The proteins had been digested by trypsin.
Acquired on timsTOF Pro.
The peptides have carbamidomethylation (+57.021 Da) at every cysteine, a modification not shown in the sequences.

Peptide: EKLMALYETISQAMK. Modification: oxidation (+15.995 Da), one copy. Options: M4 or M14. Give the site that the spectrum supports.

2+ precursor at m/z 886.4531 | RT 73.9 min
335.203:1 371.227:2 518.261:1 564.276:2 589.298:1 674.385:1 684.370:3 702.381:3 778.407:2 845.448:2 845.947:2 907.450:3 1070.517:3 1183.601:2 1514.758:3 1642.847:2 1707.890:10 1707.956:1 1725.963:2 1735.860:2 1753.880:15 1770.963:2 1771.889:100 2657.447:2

The evidence from b_6 at 702.381, y_8 at 907.450 and y_9 at 1070.517 fits M4 and not M14. The location is M4: EKLM[+15.9949]ALYETISQAMK.

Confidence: almost certain
Identified fragments:
- y_5, 564.276
- y_7, 778.407
- y_8, 907.450
- y_9, 1070.517
- y_10, 1183.601
- y_13, 1514.758
- y_14, 1642.847
- b_3, 371.227
- b_4, 518.261
- b_5, 589.298
- b_6, 702.381
- b_6-H2O, 684.370
- a_6, 674.385
- precursor, 1771.889